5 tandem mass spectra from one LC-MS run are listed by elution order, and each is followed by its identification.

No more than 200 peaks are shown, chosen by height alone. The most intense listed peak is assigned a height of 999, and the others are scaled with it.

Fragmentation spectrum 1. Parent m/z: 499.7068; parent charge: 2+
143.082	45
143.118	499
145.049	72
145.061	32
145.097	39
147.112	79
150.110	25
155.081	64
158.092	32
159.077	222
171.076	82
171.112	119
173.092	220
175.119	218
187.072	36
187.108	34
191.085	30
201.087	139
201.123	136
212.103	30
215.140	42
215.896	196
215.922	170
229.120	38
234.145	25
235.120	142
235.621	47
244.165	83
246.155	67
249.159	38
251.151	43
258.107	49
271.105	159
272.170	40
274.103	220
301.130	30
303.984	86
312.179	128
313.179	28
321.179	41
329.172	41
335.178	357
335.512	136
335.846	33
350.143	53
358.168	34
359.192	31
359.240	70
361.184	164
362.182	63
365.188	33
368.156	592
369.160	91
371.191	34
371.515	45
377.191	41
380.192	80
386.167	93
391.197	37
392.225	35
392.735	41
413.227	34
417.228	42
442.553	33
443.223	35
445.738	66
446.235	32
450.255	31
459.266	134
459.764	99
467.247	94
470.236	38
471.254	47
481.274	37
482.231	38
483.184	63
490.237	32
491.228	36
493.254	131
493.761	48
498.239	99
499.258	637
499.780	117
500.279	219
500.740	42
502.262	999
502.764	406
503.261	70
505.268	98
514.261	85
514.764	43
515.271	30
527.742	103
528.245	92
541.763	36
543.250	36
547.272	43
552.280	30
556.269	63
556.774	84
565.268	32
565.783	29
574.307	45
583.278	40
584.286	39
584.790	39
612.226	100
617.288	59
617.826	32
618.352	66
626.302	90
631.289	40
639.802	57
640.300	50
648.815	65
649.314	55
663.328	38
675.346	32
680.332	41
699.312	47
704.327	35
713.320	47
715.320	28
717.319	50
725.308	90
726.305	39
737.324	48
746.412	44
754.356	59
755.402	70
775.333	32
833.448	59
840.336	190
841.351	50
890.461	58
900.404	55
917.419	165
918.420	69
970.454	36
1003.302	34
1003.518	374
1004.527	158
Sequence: SADLEDPHD
ID confidence: confident
Molecular formula: C40H59N11O19 | Calculated mass: 997.3989 Da | Bonds covered: 6 of 8 | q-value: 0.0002 | Protein match: Intraflagellar transport-associated protein (IFTAP, Q3ZBP0) | Protein positions: 234-242 | Stretches of unproven order: S1-A2, H8-D9
What each peak is: y(3)+ 368.156, b(2)+ 159.077, b(3)+ 274.103, y(7)+ 840.336, y(2)+ 271.105, y(5)+ 612.226, y(3)+ iso1 369.160, y(6)+ 725.308, y(4)+ 483.184, y(3)-H2O+ 350.143, y(6)+ iso1 726.305

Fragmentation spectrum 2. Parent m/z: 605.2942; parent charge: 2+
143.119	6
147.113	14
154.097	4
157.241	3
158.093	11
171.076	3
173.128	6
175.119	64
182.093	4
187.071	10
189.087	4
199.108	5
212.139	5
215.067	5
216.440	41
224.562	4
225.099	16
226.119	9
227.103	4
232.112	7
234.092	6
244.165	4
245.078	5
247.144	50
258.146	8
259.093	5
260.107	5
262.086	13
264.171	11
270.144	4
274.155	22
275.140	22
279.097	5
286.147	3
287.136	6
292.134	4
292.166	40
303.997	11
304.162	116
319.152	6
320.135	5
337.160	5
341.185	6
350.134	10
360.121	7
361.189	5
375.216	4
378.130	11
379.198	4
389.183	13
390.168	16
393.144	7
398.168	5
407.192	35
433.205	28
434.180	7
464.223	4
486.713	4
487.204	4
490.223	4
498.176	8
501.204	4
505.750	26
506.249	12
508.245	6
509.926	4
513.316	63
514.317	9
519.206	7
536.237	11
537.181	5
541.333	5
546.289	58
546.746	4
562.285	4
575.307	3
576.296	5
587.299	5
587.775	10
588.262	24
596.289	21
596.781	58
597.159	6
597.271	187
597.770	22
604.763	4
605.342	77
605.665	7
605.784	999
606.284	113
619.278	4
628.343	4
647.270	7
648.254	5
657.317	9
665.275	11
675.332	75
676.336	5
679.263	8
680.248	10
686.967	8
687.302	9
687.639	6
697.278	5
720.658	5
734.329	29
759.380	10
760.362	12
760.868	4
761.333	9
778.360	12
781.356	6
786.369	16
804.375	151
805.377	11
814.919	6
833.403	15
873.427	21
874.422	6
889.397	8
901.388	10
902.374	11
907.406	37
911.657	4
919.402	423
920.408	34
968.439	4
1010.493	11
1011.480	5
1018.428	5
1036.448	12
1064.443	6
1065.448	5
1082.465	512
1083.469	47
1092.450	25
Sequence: QAHNMDPQLR
ID confidence: fairly confident
Molecular formula: C49H80N18O16S | Calculated mass: 1208.5720 Da | Bonds covered: 6 of 9 | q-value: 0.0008 | Protein match: Fatty acid synthase (FASN, Q71SP7) | Protein positions: 71-80 | Stretches of unproven order: Q1-A2, P7-L9
What each peak is: y(1)+ 175.119, y(4)+ 513.316, p-NH3++ 596.781, y(8)++ 505.750, p-H2O++ 596.289, y(7)+ 873.427, y(8)++ iso1 506.249, y(1)-NH3+ 158.093, y(8)+ 1010.493, y(6)+ 759.380, b(6)-NH3+ 680.248, y(4)+ iso1 514.317, b(6)-H2O+ 679.263, b(4)-NH3+ 434.180, y(7)+ iso1 874.422, b(3)-H2O+ 319.152, b(6)+ 697.278, b(9)-NH3+ 1018.428, b(3)+ 337.160, b(3)-NH3+ 320.135, b(2)-H2O+ 182.093, y(5)+ 628.343
Likely interfering peptide: KYDEELEER [z=2] - b(2)+ 292.166, y(2)+ 304.162, b(3)+ 407.192, y(3)+ 433.205, b(4)+ 536.237, y(4)+ 546.289, b(5)+ 665.275, y(5)+ 675.332, b(6)+ 778.360, y(6)+ 804.375, b(7)+ 907.406, y(7)+ 919.402, b(8)+ 1036.448, y(8)+ 1082.465

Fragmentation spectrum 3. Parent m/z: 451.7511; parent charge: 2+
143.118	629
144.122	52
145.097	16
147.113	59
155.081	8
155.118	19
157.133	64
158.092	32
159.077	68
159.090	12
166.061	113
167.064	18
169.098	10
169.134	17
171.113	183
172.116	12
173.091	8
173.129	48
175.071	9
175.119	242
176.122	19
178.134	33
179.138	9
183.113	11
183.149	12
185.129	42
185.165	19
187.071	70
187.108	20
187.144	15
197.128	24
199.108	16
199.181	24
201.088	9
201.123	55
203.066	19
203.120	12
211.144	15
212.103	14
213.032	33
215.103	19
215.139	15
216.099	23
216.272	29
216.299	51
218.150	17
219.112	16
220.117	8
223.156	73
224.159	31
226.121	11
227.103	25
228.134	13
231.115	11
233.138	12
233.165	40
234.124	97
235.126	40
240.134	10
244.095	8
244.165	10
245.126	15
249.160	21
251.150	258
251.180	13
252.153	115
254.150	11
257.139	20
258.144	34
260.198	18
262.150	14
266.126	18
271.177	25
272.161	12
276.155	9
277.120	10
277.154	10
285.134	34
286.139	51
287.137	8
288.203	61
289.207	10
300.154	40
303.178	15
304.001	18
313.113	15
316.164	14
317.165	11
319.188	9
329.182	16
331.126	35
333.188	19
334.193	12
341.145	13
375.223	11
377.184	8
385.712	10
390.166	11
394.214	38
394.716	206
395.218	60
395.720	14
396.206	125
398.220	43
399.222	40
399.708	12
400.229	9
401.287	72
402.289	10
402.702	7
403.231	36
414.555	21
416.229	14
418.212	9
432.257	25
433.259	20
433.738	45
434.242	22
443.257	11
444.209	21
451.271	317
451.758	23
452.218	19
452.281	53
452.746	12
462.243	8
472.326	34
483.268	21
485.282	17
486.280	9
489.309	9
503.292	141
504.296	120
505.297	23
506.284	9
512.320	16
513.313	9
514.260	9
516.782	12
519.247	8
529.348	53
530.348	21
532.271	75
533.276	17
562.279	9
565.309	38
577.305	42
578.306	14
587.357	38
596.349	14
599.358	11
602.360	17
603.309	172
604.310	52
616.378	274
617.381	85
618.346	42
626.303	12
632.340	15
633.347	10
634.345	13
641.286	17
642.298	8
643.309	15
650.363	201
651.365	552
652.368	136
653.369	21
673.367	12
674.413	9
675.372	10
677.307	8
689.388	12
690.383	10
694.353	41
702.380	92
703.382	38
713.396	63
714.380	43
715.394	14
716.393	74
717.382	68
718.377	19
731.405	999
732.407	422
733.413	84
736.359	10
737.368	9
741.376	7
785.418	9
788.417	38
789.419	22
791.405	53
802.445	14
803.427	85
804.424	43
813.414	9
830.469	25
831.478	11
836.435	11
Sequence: VTDDALIR
ID confidence: fairly confident
Molecular formula: C38H67N11O14 | Calculated mass: 901.4869 Da | Bonds covered: 7 of 7 | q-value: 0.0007 | Protein match: 2',5'-phosphodiesterase 12 (PDE12, Q08DF7) | Protein positions: 289-296 | Stretches of unproven order: none
What each peak is: y(1)+ 175.119, y(6)+ 702.380, y(7)+ 803.427, y(3)+ 401.287, y(2)+ 288.203, b(2)+ 201.123, a(2)+ 173.129, y(7)+ iso1 804.424, y(5)+ 587.357, y(6)+ iso1 703.382, y(4)+ 472.326, y(1)-NH3+ 158.092, y(2)-NH3+ 271.177, y(1)+ iso1 176.122, b(2)-H2O+ 183.113, y(3)+ iso1 402.289, y(2)+ iso1 289.207, y(7)-H2O+ 785.418

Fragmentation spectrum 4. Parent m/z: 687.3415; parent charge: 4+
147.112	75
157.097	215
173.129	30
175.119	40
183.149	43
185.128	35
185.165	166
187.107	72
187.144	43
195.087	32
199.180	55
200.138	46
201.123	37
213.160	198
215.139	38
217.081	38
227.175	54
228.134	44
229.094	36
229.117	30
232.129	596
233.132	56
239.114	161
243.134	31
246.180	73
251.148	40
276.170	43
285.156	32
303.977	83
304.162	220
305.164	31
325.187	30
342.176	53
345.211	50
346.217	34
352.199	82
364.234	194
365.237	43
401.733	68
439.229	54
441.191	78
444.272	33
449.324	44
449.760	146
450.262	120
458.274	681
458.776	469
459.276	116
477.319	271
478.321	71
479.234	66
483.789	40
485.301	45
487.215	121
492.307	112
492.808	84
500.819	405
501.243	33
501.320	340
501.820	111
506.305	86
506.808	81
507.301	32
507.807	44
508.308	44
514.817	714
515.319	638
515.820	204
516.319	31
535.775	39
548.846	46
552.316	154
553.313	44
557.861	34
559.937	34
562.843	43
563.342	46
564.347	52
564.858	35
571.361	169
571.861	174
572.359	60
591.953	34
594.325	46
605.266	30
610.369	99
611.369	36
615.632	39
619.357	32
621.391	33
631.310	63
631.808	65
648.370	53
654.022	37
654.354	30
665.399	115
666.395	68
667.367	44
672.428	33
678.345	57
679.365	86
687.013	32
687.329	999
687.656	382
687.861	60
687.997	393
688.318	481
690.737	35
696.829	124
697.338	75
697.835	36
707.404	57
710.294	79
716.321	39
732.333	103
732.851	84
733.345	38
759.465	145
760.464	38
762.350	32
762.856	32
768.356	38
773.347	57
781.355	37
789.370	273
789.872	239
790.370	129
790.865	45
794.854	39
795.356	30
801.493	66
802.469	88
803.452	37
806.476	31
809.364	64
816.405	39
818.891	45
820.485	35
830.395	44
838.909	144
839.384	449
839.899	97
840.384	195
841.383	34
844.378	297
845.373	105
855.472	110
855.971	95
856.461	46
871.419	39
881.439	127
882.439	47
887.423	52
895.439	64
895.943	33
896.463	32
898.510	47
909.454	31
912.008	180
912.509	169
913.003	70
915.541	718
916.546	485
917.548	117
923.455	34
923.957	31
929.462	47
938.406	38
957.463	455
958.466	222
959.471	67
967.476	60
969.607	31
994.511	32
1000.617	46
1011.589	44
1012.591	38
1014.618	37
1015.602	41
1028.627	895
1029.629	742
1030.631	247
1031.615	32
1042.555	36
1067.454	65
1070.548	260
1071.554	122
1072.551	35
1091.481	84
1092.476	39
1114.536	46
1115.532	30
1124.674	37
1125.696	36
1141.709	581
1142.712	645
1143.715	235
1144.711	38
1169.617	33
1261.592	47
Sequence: DVERTDGALLVNAMFFKPHWDER
ID confidence: confident
Molecular formula: C123H184N34O36S | Calculated mass: 2745.3333 Da | Bonds covered: 14 of 22 | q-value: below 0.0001 | Protein match: Serpin H1 (SERPINH1, Q2KJH6) | Protein positions: 191-213 | Stretches of unproven order: D1-D6, N12-A13, P18-H19, W20-D21
What each peak is: b(9)+ 957.463, y(6)+ 839.384, b(8)+ 844.378, y(12)++ 789.370, b(10)+ 1070.548, y(12)++ iso1 789.872, b(9)+ iso1 958.466, y(2)+ 304.162, y(6)+ iso1 840.384, y(13)++ 838.909, y(12)++ iso2 790.370, b(16)-H2O++ 881.439, y(10)++ 696.829, b(10)+ iso1 1071.554, a(2)+ 187.107, b(9)+ iso2 959.471, b(9)++ 479.234, y(9)++ iso1 631.808, y(14)++ 895.439, y(9)++ 631.310, y(7)+ 967.476, b(7)+ 773.347, a(9)+ 929.462, y(8)+ 1114.536, y(12)++ iso3 790.865, y(13)-NH3++ 830.395, y(1)+ 175.119, b(10)++ 535.775, b(6)+ 716.321, a(10)+ 1042.555, b(10)+ iso2 1072.551, y(6)+ iso2 841.383, b(11)+ 1169.617, y(14)++ iso1 895.943, int VNA 285.156, b(18)-NH3++ 994.511, y(2)+ iso1 305.164, y(8)+ iso1 1115.532, y(4)+ 605.266

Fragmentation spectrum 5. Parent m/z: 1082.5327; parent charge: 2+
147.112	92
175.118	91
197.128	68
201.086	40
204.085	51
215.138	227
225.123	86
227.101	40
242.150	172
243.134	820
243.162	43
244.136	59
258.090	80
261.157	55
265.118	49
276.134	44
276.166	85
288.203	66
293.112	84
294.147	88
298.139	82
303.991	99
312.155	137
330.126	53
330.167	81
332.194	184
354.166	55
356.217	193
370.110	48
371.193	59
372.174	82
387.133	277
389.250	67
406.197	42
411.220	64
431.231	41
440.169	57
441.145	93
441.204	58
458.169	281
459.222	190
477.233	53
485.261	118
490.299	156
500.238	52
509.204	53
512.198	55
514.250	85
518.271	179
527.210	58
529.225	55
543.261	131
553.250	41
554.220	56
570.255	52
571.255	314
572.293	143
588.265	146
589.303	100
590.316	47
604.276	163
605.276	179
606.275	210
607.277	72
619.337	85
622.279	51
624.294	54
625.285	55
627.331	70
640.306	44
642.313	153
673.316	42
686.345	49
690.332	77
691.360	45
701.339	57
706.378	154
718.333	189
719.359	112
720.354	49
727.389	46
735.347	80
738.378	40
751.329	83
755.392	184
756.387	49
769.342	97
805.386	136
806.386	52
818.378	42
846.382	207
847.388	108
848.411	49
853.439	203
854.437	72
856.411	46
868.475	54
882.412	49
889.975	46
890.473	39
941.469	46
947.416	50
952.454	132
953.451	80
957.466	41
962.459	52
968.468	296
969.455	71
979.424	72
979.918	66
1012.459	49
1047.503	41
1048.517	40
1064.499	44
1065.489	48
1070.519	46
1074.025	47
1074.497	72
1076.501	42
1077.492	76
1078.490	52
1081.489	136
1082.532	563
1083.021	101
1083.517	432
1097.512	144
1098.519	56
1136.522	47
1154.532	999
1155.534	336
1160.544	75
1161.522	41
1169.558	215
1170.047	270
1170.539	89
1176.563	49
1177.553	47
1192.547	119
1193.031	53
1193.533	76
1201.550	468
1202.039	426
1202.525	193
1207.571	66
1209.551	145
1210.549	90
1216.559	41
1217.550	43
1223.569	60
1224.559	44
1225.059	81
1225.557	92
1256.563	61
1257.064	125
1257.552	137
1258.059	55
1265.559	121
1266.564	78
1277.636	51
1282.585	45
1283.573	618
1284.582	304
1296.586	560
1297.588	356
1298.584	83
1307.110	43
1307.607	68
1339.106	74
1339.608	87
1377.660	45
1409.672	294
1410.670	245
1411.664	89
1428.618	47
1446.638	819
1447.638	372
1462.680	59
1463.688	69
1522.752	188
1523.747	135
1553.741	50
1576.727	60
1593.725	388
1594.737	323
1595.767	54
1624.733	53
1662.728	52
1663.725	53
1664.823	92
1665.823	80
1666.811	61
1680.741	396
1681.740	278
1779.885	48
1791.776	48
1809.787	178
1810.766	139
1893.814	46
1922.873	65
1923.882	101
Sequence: LQEEAALLSQEFSEAWGQK
ID confidence: confident
Molecular formula: C96H146N24O33 | Calculated mass: 2163.0484 Da | Bonds covered: 13 of 18 | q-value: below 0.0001 | Protein match: Angiotensin-converting enzyme (ACE, P12820) | Protein positions: 82-100 | Stretches of unproven order: L1-Q2, Q10-E11, S13-E14, G17-Q18
What each peak is: p++ 1082.532, y(11)+ 1296.586, y(11)+ iso1 1297.588, y(12)+ 1409.672, y(12)+ iso1 1410.670, y(13)+ 1522.752, y(3)+ 332.194, b(7)+ 755.392, y(4)+ 518.271, y(10)++ 605.276, b(2)+ 242.150, b(6)+ 642.313, y(10)+ 1209.551, y(7)+ 805.386, y(13)+ iso1 1523.747, y(8)+ 952.454, y(5)+ 589.303, y(1)+ 147.112, y(15)+ 1664.823, y(10)+ iso1 1210.549, y(12)+ iso2 1411.664, b(2)-NH3+ 225.123, y(11)+ iso2 1298.584, y(8)+ iso1 953.451, y(15)+ iso1 1665.823, b(3)+ 371.193, b(3)-NH3+ 354.166, b(6)-NH3+ 625.285, b(8)+ 868.475, b(6)-H2O+ 624.294, int EEA 330.126, b(4)+ 500.238, y(7)+ iso1 806.386, p-NH3++ 1074.025
Likely interfering peptide: IEIESFYEGEDFSETLTR [z=2] - y(1)+ 175.118, b(2)+ 243.134, y(2)+ 276.166, b(3)+ 356.217, y(3)+ 389.250, b(4)+ 485.261, y(4)+ 490.299, b(5)+ 572.293, y(5)+ 619.337, b(6)+ 719.359, y(7)+ 853.439, y(8)+ 968.468, y(9)+ 1097.512, y(10)+ 1154.532, y(11)+ 1283.573, y(12)+ 1446.638, y(14)+ 1680.741, y(15)+ 1809.787, y(16)+ 1922.873

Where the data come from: Organism(s): Bos taurus. The sample: material: testes parenchyma. Proteins were proteolysed with trypsin. The measurements used Q Exactive as the mass spectrometer and HCD for fragmentation.